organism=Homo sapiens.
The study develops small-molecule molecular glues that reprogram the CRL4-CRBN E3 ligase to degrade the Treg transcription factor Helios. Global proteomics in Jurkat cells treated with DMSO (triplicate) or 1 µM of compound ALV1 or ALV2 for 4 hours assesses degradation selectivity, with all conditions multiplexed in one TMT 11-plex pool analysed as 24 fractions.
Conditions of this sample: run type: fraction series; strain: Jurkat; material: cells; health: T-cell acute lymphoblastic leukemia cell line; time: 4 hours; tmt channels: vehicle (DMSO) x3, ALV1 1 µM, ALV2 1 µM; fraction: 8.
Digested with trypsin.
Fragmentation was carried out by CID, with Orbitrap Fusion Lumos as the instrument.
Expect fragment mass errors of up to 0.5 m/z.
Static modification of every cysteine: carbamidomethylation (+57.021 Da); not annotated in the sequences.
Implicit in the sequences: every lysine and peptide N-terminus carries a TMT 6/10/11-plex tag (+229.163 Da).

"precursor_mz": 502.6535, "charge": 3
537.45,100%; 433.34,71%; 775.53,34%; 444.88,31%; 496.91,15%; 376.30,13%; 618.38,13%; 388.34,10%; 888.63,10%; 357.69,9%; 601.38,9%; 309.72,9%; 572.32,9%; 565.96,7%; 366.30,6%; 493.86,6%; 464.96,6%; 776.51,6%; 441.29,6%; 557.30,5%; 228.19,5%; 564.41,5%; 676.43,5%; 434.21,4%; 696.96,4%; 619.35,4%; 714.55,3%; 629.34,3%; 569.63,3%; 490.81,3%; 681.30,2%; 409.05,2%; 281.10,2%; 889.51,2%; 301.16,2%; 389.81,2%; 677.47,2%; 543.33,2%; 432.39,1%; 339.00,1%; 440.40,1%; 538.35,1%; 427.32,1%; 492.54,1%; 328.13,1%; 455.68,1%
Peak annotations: 376.30 is y_1; 433.34 is y_2; 618.38 is y_4; 309.72 is y_4²⁺; 366.30 is y_5²⁺; 676.43 is b_4; 775.53 is b_5; 388.34 is b_5²⁺; 888.63 is b_6; 537.45 is b_8²⁺; 565.96 is b_9²⁺; 714.55 is y_5-NH3; 601.38 is b_3-H2O or y_4-NH3; 496.91 is precursor-H2O³⁺; 434.21 is y_2+i; 677.47 is b_4+i; 776.51 is b_5+i; 889.51 is b_6+i
Proposed sequence: YLLGVLNAGK, probability 99%
Modified residues: only the fixed ones
Calculated mass: 1504.9383 Da
Mass error: +0.2 ppm
Share of listed intensity explained: 73%
Backbone bonds with an ion: 5 of 9
Organism: Homo sapiens
Residues whose order the peaks leave open: Y1-G4, N7-A8